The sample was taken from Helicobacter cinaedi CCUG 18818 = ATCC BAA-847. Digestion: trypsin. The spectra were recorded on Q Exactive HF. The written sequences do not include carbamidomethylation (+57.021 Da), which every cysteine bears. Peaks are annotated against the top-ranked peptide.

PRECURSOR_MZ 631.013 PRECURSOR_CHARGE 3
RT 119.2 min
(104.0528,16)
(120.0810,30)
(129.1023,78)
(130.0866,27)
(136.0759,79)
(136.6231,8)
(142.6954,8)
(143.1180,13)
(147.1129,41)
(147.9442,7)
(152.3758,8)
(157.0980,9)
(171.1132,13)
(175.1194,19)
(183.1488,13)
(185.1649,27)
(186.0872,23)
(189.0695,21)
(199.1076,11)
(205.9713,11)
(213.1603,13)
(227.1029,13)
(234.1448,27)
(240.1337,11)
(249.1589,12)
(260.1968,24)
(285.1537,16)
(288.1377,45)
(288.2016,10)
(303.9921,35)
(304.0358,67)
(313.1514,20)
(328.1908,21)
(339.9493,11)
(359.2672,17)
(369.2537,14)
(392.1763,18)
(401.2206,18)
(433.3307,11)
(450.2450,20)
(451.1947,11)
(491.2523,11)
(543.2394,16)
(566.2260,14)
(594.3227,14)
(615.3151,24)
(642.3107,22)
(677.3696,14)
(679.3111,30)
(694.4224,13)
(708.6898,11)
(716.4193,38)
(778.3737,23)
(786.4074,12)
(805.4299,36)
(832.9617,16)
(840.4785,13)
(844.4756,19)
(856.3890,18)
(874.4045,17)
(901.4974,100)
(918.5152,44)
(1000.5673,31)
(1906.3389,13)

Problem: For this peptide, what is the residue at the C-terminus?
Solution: K, lysine.

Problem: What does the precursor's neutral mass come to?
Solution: Neutral mass: 1890.017 Da; formula: (m/z − 1.00728) × 3.

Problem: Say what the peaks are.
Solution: 147.1129 (y1) | 260.1968 (y2) | 359.2672 (y3) | 716.4193 (y6) | 844.4756 (y7) | 901.4974 (y8) | 1000.5673 (y9) | 189.0695 (b2) | 288.1377 (b3) | 401.2206 (b4) | 615.3151 (b6) | 778.3737 (b7) | 129.1023 (y1-H2O) | 130.0866 (y1-NH3) | 285.1537 (internal VGQ) | 491.2523 (internal IVDY) | 104.0528 (Imm-M) | 136.0759 (Imm-Y)

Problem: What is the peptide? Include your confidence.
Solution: MGVIVDYLVGQEEVVIK (99%)
Probably co-isolated: EFGDPTNLVLGANIAGFR (3+), giving 175.1194 (y1) | 450.2450 (y4) | 677.3696 (y6) | 805.4299 (y8) | 918.5152 (y9)